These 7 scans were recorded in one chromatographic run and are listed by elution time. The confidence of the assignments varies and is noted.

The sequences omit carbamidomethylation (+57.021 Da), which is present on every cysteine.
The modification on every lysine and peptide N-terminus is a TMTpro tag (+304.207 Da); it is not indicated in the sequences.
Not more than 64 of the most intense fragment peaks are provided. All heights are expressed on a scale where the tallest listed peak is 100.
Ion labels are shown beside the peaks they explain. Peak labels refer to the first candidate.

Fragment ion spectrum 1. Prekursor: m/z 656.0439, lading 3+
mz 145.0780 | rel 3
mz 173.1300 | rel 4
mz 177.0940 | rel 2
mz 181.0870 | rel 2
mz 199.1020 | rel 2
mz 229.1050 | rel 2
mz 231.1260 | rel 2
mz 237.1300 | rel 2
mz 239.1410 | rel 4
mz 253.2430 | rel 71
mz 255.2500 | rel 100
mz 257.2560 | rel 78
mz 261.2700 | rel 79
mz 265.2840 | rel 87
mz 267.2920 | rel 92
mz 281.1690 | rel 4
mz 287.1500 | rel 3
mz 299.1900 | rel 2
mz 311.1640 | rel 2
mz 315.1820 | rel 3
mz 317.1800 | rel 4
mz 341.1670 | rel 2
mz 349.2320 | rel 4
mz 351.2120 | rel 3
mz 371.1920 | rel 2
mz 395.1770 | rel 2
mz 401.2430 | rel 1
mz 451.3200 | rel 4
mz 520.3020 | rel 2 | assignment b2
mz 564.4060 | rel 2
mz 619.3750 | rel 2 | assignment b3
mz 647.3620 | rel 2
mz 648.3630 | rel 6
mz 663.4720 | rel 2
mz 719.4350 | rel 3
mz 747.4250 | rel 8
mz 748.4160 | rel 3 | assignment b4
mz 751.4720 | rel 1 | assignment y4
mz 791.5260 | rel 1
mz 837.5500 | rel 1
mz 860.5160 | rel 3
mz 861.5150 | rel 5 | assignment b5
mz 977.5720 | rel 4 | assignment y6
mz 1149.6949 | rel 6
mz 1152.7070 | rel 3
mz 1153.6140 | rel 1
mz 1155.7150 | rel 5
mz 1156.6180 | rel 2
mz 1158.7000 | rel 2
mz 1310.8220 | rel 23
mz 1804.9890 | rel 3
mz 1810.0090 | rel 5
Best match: NTVELQPESGKR, probability 0.90

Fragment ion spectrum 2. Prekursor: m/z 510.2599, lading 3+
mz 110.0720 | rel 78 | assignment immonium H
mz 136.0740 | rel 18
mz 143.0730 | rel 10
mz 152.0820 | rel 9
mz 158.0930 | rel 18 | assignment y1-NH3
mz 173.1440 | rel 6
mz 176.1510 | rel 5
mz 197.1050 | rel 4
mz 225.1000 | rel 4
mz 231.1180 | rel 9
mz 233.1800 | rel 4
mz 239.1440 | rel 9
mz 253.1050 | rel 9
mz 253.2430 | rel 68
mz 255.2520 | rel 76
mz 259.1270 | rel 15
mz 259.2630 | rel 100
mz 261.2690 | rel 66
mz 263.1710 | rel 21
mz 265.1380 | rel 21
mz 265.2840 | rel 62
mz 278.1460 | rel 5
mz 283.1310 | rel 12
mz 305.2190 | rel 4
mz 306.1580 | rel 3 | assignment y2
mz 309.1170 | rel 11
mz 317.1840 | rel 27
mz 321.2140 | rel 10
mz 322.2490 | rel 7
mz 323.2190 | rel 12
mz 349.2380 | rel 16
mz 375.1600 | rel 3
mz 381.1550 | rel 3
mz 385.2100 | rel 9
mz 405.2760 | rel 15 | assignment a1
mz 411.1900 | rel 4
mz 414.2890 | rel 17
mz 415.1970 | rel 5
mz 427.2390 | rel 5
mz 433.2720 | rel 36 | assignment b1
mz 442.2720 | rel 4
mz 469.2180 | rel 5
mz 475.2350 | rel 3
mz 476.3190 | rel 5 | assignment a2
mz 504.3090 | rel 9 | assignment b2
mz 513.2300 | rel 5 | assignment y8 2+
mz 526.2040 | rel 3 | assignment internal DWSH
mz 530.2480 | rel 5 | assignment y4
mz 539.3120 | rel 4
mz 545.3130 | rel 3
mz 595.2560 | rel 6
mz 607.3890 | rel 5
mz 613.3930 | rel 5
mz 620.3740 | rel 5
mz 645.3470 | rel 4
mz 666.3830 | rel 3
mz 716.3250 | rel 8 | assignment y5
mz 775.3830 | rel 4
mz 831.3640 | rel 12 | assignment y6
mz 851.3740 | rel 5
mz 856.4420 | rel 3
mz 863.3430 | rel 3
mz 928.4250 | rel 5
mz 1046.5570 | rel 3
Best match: QAPPDWSHMR, probability 0.99

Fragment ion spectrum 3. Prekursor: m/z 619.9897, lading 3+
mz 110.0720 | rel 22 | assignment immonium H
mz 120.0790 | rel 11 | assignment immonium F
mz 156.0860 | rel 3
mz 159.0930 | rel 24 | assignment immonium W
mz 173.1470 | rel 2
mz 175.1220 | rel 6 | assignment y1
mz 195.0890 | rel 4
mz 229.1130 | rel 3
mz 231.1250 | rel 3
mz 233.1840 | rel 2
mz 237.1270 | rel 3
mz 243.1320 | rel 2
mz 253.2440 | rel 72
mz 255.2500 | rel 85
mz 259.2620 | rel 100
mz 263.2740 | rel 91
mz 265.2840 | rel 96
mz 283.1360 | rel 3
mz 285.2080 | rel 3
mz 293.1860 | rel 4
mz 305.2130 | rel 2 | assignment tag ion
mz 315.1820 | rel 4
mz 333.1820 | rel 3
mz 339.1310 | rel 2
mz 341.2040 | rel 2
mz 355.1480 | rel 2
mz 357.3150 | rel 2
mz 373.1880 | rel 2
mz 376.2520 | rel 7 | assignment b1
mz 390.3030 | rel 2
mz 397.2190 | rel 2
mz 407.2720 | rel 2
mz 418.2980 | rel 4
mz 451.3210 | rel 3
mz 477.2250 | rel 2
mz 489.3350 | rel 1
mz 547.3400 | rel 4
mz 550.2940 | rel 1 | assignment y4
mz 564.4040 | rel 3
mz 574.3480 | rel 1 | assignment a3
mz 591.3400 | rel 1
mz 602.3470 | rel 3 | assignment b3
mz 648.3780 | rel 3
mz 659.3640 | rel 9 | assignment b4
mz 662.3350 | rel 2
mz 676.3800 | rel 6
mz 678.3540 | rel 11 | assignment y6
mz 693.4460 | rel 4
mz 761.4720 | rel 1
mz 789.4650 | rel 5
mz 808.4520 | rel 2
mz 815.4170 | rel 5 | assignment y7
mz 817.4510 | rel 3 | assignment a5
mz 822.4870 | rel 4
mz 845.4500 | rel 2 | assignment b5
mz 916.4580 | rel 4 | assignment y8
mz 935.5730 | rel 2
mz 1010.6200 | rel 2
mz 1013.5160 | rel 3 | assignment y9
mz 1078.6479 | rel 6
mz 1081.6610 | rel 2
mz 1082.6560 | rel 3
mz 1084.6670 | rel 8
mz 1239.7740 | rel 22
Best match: APEGWPTHGAVEFR, probability 0.99

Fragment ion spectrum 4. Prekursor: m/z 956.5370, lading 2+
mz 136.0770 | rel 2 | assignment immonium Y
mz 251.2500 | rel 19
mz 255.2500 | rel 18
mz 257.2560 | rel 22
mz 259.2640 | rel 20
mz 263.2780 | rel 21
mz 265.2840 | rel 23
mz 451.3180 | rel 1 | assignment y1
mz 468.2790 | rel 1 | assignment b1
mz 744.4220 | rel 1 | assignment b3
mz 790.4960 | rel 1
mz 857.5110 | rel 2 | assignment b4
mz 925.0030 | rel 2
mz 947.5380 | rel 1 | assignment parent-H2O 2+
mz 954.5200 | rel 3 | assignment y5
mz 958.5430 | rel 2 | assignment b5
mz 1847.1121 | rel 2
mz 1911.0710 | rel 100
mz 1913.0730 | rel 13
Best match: YLYLTPQDYK, probability 0.90

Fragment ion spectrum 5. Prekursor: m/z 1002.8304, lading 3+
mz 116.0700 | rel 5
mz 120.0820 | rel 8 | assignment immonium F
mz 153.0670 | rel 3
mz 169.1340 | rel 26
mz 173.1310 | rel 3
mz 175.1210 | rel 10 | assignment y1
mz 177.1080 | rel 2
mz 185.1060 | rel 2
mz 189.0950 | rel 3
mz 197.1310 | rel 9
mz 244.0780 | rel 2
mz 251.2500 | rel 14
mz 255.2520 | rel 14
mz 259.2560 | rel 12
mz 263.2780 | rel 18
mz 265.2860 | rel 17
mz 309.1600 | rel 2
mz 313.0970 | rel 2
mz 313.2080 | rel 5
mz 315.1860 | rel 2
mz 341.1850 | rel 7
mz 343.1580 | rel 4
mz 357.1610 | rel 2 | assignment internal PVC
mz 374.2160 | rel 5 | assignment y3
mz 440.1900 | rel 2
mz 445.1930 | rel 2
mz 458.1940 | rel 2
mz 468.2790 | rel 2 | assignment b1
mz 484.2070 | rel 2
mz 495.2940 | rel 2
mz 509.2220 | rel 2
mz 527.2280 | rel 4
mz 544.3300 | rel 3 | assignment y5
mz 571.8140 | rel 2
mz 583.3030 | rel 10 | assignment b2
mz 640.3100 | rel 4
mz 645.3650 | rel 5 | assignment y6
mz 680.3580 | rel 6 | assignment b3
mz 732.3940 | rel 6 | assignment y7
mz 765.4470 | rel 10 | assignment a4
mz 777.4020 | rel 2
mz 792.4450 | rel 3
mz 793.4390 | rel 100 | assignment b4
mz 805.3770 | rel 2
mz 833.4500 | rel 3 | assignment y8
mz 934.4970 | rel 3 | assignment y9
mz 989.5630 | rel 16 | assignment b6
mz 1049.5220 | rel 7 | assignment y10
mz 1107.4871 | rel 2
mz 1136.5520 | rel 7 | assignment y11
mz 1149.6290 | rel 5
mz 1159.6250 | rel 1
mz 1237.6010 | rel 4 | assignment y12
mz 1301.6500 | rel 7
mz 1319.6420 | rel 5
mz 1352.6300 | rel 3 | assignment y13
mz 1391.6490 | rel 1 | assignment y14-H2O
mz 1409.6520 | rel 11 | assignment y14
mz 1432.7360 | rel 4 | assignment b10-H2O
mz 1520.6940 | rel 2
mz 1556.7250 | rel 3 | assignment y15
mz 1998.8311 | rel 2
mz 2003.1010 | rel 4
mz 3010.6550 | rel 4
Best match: YDPIPVCTSLFGDTSDTTSTGLAQR, probability 0.99

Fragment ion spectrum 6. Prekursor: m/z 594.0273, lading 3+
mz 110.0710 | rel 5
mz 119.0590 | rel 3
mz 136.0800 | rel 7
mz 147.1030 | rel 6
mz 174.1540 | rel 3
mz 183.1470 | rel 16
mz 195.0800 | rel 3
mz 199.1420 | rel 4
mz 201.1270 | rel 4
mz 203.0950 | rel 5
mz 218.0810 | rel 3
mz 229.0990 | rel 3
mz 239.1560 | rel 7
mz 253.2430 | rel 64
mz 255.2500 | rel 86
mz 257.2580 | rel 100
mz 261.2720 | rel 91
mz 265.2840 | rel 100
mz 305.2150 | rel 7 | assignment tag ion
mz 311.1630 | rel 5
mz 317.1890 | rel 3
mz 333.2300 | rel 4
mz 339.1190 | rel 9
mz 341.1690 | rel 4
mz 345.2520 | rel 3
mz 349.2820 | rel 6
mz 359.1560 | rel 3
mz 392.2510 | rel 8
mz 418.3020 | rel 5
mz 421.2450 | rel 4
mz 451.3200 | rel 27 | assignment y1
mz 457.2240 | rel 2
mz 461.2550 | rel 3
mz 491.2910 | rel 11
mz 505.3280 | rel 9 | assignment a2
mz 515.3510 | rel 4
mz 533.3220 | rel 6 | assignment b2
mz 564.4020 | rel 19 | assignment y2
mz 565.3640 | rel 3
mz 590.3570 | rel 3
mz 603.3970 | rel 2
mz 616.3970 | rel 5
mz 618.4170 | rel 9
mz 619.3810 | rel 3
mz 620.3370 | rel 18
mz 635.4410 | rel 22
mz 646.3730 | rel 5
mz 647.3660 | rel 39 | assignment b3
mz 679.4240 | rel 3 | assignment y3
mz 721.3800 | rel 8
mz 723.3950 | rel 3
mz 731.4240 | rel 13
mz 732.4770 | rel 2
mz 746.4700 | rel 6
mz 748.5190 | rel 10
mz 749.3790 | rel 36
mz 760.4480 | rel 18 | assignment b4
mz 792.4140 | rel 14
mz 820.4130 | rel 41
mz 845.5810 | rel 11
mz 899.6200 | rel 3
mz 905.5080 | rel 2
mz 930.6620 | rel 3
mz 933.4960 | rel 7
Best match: DINLVIEDLK, probability 0.90
Further peaks fit a co-eluting peptide: WEEAIPLALK (3+, m/z 593.36): b2 (620.3370) | y3 (635.4410) | y4 (748.5190) | b3 (749.3790) | b4 (820.4130) | b5 (933.4960)

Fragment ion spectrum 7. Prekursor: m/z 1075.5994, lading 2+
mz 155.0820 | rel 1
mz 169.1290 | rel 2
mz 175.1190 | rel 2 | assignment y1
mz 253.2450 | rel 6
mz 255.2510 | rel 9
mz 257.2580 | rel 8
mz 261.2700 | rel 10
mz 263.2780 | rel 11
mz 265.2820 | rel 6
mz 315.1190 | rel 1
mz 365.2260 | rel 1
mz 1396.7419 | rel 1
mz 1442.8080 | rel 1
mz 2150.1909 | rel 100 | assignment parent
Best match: MALELLTQEFGIPVER, probability 0.60

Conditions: The analysed material came from Cricetulus griseus. Cell pellets lysed in RIPA, reduced/alkylated, on-bead trypsin digestion (KingFisher), TMTpro 16plex labeling, mixed, high-pH reversed-phase fractionation; nanoLC on Aurora C18 column with timsTOF Pro in DDA-PASEF positive mode. Sample details: run type: fraction series; strain: CHO-K1 GS; material: cells; extract: tryptic peptides, high pH reversed-phase fraction; fraction: fraction 3. For digestion, trypsin was used. Analysis was carried out on timsTOF Pro.